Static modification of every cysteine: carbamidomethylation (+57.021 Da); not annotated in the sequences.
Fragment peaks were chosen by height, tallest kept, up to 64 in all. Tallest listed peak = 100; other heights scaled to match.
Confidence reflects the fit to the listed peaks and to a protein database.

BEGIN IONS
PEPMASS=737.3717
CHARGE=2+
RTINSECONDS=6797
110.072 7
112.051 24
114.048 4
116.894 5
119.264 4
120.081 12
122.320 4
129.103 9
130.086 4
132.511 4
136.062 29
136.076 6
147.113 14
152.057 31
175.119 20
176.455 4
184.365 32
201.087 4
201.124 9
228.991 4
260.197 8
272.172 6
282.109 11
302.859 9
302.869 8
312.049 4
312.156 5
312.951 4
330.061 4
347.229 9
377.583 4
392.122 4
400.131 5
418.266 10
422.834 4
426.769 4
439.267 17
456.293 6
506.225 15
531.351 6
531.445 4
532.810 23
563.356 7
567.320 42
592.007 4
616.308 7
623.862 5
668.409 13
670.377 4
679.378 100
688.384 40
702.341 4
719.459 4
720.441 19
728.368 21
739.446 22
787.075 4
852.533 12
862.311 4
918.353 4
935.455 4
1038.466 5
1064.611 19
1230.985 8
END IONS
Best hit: ELS[Phospho]PDIAHLASLK (prob. 0.99)
Molecular formula: C62H105N16O23P
Mass error: +0.8 ppm
Cleavages seen: 10 of 12
Protein's organism: Homo sapiens
Precursor neutral mass: 1472.729 Da
Order not shown by the fragments: E1-L2, P4-D5
Peak annotations: 567.320 (y11-H3PO4²⁺), 688.384 (parent-H3PO4²⁺), 532.810 (y10²⁺), 739.446 (y7), 728.368 (parent-H2O²⁺), 1064.611 (y10), 147.113 (y1), 668.409 (y6), 852.533 (y8), 418.266 (y4), 347.229 (y3), 129.103 (y1-H2O), 260.197 (y2), 110.072 (imm. H), 616.308 (y11²⁺), 531.351 (y5), 312.156 (b3-H3PO4), 1038.466 (b9-H2O), 623.862 (y12-H3PO4²⁺), 130.086 (y1-NH3), 392.122 (b3-H2O), 426.769 (y8²⁺)

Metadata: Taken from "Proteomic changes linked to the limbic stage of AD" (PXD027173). Sample species: Homo sapiens. Conditions of this sample: material: brain tissue, entorhinal cortex; clinical group: Alzheimer's disease (Braak stage III-IV); extract: Fe(III)-IMAC phosphopeptide enrichment. Digestion protease: trypsin. Spectra were acquired by HCD fragmentation; the instrument was Q Exactive HF.